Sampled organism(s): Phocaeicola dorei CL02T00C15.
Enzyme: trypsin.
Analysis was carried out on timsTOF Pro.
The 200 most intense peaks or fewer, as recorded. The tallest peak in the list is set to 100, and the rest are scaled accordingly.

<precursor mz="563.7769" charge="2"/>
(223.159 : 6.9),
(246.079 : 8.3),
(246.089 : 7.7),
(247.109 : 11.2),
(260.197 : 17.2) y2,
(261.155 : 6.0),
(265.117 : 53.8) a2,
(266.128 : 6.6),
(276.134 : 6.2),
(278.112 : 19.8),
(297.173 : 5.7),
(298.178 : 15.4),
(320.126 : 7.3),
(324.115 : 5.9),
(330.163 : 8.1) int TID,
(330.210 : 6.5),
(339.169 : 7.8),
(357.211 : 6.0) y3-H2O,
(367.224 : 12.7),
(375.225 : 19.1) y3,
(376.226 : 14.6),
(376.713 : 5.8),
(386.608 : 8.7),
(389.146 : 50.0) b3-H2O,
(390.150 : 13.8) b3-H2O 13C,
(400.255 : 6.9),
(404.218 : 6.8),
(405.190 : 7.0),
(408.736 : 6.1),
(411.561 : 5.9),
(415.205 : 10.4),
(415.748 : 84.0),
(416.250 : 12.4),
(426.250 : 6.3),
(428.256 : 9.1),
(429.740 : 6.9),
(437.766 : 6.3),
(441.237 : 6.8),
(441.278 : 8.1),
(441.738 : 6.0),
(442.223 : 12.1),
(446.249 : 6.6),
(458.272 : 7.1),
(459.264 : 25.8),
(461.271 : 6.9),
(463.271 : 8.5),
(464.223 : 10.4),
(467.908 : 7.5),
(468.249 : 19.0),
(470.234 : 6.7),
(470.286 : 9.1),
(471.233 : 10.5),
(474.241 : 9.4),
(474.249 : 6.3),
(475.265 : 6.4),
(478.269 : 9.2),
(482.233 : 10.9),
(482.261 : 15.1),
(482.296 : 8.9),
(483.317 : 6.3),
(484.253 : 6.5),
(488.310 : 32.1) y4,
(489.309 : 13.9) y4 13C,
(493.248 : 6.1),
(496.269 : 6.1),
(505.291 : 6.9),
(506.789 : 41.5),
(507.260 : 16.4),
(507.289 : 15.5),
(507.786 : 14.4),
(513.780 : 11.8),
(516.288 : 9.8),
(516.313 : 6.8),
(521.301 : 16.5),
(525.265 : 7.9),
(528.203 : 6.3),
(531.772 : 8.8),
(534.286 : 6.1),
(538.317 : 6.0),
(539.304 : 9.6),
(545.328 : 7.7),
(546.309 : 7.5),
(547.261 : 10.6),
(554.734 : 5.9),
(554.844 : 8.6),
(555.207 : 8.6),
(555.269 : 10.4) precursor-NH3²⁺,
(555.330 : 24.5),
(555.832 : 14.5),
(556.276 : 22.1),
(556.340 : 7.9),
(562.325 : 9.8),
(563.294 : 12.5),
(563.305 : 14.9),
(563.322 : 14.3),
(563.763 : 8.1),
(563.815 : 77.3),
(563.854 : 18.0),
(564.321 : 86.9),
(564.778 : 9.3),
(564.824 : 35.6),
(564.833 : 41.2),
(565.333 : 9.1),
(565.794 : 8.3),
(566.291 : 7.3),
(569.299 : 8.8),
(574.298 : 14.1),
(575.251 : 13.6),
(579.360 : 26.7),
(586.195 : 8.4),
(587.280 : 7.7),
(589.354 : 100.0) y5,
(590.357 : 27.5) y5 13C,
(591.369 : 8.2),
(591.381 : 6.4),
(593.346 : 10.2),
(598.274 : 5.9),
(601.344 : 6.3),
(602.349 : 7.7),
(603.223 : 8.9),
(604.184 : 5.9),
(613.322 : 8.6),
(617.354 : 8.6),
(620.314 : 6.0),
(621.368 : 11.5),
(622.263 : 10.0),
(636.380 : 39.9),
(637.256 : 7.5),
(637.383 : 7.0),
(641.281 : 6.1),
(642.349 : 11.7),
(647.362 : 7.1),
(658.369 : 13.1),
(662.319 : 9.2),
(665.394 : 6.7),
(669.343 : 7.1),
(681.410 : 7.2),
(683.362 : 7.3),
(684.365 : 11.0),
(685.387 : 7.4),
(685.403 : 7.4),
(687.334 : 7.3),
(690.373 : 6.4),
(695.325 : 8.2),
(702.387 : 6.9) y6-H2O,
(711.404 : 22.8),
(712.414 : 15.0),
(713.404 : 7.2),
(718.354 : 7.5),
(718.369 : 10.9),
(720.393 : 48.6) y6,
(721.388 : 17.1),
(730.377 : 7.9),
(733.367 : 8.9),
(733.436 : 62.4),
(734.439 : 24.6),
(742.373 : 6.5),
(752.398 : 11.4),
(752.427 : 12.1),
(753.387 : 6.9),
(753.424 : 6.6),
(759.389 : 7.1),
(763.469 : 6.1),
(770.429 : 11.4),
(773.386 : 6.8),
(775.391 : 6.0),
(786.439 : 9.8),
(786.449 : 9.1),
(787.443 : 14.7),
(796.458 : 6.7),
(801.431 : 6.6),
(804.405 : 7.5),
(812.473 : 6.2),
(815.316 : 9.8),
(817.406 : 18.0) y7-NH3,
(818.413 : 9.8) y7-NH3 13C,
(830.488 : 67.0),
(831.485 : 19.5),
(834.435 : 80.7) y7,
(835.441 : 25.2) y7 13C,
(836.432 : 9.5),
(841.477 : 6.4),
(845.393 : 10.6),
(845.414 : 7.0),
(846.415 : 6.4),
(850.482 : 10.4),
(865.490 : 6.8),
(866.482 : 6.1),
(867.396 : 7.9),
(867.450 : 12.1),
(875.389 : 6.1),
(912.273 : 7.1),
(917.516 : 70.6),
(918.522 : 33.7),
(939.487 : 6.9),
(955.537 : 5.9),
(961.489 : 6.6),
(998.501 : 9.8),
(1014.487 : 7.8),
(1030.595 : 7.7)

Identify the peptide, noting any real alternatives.
EYNMTIDLK 99%

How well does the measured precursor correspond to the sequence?
The m/z should be 563.7761 in theory, so the error is +1.5 ppm.